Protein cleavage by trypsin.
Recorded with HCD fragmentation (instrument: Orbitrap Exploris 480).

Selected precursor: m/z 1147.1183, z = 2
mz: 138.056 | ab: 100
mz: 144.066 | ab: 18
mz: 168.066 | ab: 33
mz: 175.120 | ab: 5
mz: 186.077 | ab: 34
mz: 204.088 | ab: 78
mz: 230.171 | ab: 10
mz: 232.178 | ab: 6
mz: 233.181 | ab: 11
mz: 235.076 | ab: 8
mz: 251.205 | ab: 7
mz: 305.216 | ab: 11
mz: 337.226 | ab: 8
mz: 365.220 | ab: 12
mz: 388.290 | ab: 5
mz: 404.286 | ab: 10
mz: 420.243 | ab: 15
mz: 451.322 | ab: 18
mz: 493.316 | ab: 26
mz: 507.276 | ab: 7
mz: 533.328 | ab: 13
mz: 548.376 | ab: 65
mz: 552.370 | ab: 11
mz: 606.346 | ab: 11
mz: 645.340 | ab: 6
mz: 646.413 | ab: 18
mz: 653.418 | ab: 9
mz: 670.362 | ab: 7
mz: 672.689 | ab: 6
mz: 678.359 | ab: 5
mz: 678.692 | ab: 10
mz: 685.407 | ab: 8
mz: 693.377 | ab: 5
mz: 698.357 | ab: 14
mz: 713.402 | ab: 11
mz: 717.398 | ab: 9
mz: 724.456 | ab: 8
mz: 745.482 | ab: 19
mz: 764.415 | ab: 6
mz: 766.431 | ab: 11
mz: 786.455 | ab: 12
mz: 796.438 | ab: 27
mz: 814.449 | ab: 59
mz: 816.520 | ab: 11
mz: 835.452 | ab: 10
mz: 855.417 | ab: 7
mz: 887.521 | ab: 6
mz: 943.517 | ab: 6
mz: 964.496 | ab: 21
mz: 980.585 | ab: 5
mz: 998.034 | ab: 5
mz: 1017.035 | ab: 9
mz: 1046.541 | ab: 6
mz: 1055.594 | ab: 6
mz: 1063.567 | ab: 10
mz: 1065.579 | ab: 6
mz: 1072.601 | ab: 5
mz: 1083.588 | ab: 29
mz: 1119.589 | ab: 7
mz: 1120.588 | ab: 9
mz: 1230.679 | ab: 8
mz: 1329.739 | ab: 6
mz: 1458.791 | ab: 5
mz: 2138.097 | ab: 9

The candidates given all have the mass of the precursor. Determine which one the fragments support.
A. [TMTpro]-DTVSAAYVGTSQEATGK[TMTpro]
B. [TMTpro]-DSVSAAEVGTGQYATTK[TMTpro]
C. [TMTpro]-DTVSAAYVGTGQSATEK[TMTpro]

[TMTpro]-DSVSAAEVGTGQYATTK[TMTpro] (B). Matched ions (b and y): 2 for A, 18 for B and 2 for C.

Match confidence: confident
Annotated peaks: intact tag = 305.216 | b1 = 420.243 | y1 = 451.322 | b2 = 507.276 | y2 = 552.370 | b3 = 606.346 | y3 = 653.418 | b4 = 693.377 | y4 = 724.456 | b5 = 764.415 | b6 = 835.452 | y5 = 887.521 | b7 = 964.496 | b8 = 1063.567 | y7 = 1072.601 | b9 = 1120.588 | y9 = 1230.679 | y10 = 1329.739 | y11 = 1458.791